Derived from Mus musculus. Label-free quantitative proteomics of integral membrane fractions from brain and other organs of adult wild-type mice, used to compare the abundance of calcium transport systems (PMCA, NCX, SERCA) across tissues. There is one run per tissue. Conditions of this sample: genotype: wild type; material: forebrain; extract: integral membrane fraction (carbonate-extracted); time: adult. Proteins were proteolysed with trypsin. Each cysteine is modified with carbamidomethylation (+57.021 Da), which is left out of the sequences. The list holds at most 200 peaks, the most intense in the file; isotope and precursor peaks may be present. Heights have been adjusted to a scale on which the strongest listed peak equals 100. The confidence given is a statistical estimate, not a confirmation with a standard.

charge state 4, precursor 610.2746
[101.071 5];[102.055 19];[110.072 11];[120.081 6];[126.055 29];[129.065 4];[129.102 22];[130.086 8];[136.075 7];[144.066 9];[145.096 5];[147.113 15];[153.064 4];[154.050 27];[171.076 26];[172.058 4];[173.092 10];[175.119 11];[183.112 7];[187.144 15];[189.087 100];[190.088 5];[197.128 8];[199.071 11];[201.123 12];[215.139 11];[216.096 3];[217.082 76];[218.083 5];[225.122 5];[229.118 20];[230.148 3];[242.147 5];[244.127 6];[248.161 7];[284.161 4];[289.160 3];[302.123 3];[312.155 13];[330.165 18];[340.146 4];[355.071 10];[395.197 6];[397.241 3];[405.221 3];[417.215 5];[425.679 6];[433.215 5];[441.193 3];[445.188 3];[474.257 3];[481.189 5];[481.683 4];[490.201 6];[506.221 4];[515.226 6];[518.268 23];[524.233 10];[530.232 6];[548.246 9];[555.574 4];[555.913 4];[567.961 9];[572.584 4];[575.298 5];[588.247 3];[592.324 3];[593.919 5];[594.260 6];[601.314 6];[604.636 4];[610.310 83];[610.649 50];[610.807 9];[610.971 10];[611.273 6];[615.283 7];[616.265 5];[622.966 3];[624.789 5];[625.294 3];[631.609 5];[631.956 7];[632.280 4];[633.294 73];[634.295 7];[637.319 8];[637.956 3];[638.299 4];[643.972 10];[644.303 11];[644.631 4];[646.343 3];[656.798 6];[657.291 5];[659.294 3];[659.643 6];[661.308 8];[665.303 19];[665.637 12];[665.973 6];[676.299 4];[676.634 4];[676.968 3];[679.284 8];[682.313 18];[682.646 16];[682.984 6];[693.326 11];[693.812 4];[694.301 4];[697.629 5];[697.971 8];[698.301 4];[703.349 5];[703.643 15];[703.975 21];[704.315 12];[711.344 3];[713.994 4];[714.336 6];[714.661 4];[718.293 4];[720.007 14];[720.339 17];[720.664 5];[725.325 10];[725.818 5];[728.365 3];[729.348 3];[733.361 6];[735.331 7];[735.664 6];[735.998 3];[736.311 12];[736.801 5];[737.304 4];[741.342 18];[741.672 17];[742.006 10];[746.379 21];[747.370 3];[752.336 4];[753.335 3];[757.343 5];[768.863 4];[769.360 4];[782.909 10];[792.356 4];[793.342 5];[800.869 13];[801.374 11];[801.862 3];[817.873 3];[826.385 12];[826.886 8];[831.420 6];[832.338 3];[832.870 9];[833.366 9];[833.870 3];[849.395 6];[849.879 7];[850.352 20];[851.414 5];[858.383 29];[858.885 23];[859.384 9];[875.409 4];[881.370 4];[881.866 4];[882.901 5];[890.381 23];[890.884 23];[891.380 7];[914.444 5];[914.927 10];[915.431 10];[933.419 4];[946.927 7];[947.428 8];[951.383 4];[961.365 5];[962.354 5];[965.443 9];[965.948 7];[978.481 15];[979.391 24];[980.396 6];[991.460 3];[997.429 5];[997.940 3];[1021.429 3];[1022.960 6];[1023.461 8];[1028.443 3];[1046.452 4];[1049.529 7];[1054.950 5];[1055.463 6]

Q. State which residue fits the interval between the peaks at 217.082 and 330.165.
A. Between the peaks lies a gap of 113.083, matching leucine or isoleucine (L/I), for which the residue mass is 113.084.

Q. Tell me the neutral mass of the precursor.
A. By the relation M = (m/z − 1.00728) × 4, M is 2437.069 Da.

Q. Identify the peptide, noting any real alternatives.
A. SELDTIDSQHRM(+15.99)QEDIEM(+15.99)TK - 0.99

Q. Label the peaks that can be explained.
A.
189.087 → a2
217.082 → b2
633.294 → b11-NH3++
858.383 → y14-CH4SO++
858.885 → y14-CH4SO++ 13C
890.381 → y14++
890.884 → y14++ 13C
129.102 → y1-H2O
703.975 → y17+++ 13C
102.055 → imm. E
665.303 → y16+++
741.342 → y18+++
330.165 → b3
741.672 → y18+++ 13C
703.643 → y17+++
147.113 → y1
800.869 → y13-CH4SO++
312.155 → b3-H2O
665.637 → y16+++ 13C
704.315 → y17+++ 13C2
199.071 → b2-H2O
110.072 → imm. H
801.374 → y13-CH4SO++ 13C
693.326 → y11-CH4SO++
914.927 → y15-CH4SO++
524.233 → y4
742.006 → y18+++ 13C2
725.325 → y11++
915.431 → y15-CH4SO++ 13C
832.870 → y13++
859.384 → y14-CH4SO++ 13C2
833.366 → y13++ 13C
947.428 → y15++ 13C
1023.461 → y17-CH4SO++ 13C
637.319 → y5
130.086 → y1-NH3
735.331 → y6-NH3
891.380 → y14++ 13C2
248.161 → y2
946.927 → y15++
1022.960 → y17-CH4SO++
395.197 → y3
656.798 → y10++
665.973 → y16+++ 13C2
101.071 → imm. Q
218.083 → b2 13C
631.609 → y15+++
190.088 → a2 13C
1054.950 → y17++
593.919 → y14+++
1046.452 → y17-NH3++
881.866 → y14-H2O++ 13C
752.336 → y6
881.370 → y14-H2O++
555.574 → y13+++
506.221 → y4-H2O
555.913 → y13+++ 13C
833.870 → y13++ 13C2
230.148 → y2-H2O
445.188 → b4
441.193 → y7++
753.335 → y6 13C

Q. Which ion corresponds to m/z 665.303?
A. It is y16+++ at m/z 665.303: the last 16 residues (TIDSQHRMQEDIEMTK), charge 3+.